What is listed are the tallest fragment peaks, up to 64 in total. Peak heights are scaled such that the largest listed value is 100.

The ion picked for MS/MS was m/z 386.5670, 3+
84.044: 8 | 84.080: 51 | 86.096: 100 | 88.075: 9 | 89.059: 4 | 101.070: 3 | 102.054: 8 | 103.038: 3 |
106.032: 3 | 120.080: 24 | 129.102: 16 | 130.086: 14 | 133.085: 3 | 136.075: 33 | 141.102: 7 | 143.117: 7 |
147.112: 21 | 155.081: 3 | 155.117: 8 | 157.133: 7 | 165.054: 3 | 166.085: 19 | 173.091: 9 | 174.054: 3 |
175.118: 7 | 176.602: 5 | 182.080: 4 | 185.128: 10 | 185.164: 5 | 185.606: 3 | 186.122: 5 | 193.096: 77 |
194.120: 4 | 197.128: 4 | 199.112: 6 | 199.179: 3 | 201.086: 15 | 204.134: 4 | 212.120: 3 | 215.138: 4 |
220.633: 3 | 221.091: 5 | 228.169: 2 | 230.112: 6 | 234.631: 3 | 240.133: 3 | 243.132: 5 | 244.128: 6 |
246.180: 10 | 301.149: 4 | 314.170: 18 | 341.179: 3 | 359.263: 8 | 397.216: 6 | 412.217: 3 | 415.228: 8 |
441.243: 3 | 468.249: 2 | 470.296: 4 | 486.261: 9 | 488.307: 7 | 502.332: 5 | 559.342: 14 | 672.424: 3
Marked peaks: 147.112 (y1), 246.180 (y2), 359.263 (y3), 488.307 (y4), 559.342 (y5), 672.424 (y6), 186.122 (b1), 415.228 (b3), 486.261 (b4), 129.102 (y1-H2O), 130.086 (y1-NH3), 228.169 (y2-H2O), 470.296 (y4-H2O), 397.216 (b3-H2O), 199.112 (b3-H2O++), 468.249 (b4-H2O), 234.631 (b4-H2O++), 301.149 (int(QTA)), 314.170 (int(LAE)), 84.044 (imm. E-H2O), 84.080 (imm. K-NH3), 86.096 (imm. L/I), 101.070 (imm. Q), 102.054 (imm. E)
Top candidate: [+57.0215]-KQTALAELVK
Confidence: high, 85%
Not ruled out: another sequence or form [very low, 15%]
Chemical formula: C51H92N14O16 | Precursor error: -2.1 ppm | Cleavages seen: 8 of 9 | Neutral mass: 1156.679 Da | Residues the ladder does not order: Q2-T3

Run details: Runs compare knockout and wild-type samples across two acquisition batches. The later batch pairs liver and lung samples from individual knockout and wild-type animals; the earlier batch splits samples into H and L groups. Protein cleavage by trypsin. Fragmentation: HCD.